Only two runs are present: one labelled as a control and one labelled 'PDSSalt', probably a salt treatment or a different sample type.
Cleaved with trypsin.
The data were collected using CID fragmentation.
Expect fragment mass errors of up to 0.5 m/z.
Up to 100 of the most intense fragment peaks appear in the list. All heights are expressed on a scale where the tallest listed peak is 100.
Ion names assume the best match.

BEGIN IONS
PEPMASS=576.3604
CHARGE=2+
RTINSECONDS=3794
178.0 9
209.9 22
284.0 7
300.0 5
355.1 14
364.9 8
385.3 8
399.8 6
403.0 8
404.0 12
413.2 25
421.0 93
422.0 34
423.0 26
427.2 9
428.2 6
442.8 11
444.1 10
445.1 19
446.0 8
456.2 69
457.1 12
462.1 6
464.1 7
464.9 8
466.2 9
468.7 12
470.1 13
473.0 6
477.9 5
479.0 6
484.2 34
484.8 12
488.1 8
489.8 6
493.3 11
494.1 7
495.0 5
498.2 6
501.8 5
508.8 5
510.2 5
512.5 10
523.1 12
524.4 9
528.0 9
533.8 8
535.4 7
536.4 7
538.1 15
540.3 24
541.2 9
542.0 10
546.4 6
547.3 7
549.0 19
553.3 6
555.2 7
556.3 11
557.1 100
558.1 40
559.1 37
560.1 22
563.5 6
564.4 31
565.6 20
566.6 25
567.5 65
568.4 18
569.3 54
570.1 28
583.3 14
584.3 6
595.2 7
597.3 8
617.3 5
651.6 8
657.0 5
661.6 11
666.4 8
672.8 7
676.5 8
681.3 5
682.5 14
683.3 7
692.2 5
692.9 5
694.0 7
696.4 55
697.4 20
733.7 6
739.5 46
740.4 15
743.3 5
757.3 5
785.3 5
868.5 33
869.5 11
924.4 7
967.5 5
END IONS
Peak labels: {"y4": 456.2, "y5 +I": 569.3, "y6 +I": 682.5, "y7 +G": 739.5, "y8 +E": 868.5, "y9 +V": 967.5, "y9++": 484.2, "b4": 413.2, "b6 +GI": 583.3, "b7 +I": 696.4, "a6": 555.2, "prec-H2O++": 567.5, "y4 M+1": 457.1, "b6 M+1": 584.3, "y6 M+1": 683.3, "b7 M+1": 697.4, "y7 M+1": 740.4, "y8 M+1": 869.5}
Best candidate: ALVEGIIPAIR, very high
PTMs: none | Monoisotopic mass: 1150.7074 Da | Explained intensity: 32% | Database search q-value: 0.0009 | Neutral mass: 1150.706 Da